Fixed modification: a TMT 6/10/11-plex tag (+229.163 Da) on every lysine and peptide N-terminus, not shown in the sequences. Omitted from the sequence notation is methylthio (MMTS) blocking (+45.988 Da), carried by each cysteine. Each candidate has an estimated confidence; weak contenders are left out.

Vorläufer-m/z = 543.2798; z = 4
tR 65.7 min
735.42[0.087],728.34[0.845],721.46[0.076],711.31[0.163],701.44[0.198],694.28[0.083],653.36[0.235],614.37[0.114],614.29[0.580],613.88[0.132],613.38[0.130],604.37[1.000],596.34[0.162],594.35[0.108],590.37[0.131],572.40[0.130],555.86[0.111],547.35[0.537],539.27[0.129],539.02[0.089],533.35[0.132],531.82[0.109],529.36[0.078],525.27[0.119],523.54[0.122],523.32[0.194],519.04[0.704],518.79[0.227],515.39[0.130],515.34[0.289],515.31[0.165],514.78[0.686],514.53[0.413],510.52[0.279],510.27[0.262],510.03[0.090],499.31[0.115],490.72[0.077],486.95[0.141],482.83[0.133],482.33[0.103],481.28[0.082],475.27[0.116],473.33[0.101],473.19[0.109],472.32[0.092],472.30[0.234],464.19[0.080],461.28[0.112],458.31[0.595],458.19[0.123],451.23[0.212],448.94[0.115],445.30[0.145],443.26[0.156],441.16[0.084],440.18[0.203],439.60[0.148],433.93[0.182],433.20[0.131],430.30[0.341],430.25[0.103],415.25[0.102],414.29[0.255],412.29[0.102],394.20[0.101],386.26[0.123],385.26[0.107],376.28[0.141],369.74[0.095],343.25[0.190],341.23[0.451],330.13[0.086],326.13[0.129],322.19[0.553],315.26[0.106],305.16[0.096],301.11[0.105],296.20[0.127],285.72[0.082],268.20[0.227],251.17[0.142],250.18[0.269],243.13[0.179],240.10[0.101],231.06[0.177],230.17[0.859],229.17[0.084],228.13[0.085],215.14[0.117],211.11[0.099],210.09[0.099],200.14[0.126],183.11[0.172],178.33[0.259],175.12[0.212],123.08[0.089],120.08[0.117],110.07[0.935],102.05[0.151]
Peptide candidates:
  LRVT(+79.97)GLLENHNYEFR (near certain)
Mods: phosphorylation on T4
Chemical formula: C91[13C]4H150N26[15N]O29P
Intensity explained: 43%
Cleavages seen: 11 of 14
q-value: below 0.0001
Organism: Mus musculus
Precursor neutral mass: 2169.090 Da
Fragment matches:
| m/z | ion |
|---|---|
| 102.05 | imm. E |
| 110.07 | imm. H |
| 120.08 | imm. F |
| 175.12 | y1 |
| 230.17 | intact tag |
| 250.18 | b2^2 |
| 305.16 | y2-17 |
| 315.26 | a1 |
| 322.19 | y2 |
| 341.23 | b4-98^2 |
| 343.25 | b1 |
| 369.74 | b5-98^2 |
| 433.20 | y6^2 |
| 451.23 | y3 |
| 475.27 | b6^2 |
| 482.33 | b2-17 |
| 482.83 | b7-98^2 |
| 518.79 | prec-98^4 |
| 531.82 | b7^2 |
| 539.02 | prec-17^4 |
| 539.27 | prec-17^4+i |
| 547.35 | b8-98^2 |
| 596.34 | b8^2 |
| 604.37 | b9-98^2 |
| 614.29 | y4 |
| 653.36 | b9^2 |
| 711.31 | y5-17 |
| 728.34 | y5 |

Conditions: Sample species: Mus musculus. Experimental condition: strain: C57BL/6J; material: quadriceps muscle; extract: TiO2 phosphopeptide enrichment (acetyl-lysine flow-through); sex: female; mixed groups: young, aged, aged + Corylin, pooled reference. The digestion used trypsin. Spectra from Orbitrap Fusion Lumos.